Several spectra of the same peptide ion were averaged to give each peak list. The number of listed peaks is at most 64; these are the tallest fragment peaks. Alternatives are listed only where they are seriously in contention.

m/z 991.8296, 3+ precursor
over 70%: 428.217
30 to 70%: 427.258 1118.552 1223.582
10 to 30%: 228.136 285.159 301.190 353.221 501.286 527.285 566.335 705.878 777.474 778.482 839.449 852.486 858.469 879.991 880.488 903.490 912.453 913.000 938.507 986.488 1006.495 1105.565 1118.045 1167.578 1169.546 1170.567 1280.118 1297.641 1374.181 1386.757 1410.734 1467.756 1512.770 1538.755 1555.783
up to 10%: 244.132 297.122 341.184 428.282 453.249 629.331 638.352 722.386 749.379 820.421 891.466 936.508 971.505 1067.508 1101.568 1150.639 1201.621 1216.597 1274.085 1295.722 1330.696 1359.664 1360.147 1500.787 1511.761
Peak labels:
* 228.14 = b2
* 285.16 = b3
* 501.29 = y4
* 629.33 = y5
* 722.39 = y12(2+)
* 858.47 = y7
* 912.45 = y15(2+)
* 1067.51 = y17(2+)
* 1118.05 = y18(2+)
* 1118.55 = y18(2+) M+1
* 1167.58 = y19(2+)
* 1201.62 = y10
* 1280.12 = y21-17(2+)
* 1330.70 = y11
* 1512.77 = b13-18
Rank 1: LNGLQNVTFYHENLEEDVTKQPWAK
How sure: almost certain
Mods: none | Calculated mass: 2972.4668 Da | Matched intensity: 22% | Bond coverage: 12 of 24 | From protein: 23S rRNA (uracil(1939)-C(5))-methyltransferase RlmD (rlmD, P55135) | Residues: 330-354 | Order not shown by the fragments: L1-N2, L4-N6, F9-Y10, H11-N13, E16-V18, T19-K20, P22-K25

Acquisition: Sample origin: Escherichia coli. Fragmented by HCD.